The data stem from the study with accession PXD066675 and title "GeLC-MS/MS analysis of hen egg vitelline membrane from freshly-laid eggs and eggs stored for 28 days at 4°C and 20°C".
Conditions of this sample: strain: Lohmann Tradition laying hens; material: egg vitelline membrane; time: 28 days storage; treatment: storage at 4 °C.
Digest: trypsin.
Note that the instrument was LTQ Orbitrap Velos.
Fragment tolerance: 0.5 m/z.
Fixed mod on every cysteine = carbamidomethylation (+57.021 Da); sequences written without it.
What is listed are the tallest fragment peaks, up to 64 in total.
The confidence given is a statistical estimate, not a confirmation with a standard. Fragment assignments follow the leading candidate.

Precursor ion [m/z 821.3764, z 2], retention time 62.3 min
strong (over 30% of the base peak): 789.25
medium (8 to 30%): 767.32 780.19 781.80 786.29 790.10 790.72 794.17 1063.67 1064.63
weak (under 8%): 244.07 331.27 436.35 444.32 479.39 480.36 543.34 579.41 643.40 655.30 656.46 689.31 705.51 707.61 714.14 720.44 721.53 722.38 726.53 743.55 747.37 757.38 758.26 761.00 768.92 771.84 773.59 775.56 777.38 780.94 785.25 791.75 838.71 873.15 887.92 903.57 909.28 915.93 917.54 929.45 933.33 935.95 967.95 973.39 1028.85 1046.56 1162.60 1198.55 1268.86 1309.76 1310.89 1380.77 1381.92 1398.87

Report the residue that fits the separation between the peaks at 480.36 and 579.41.
Subtraction gives 99.05, which matches the residue mass of valine (V) (99.07).

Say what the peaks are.
y4 = 444.32 | y5 +V = 543.34 | y7 +SL = 743.55 | y8 +C = 903.57 | y9 +C = 1063.67 | y10 +V = 1162.60 | y11 +M[+15.9949] = 1309.76 | b4 = 480.36 | b5 +V = 579.41 | b10 = 1198.55 | y7-17 = 726.53 | y9-17 = 1046.56 | y9 iso1 = 1064.63 | y11 iso1 = 1310.89

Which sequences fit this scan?
M[+15.9949]NAM[+15.9949]VCCSLVSIPK
P(correct): 0.99

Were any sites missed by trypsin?
No missed sites.

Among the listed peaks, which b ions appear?
b4, b5 and b10.

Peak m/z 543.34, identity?
m/z 543.34 is y5: the last 5 residues (VSIPK), charge 1+.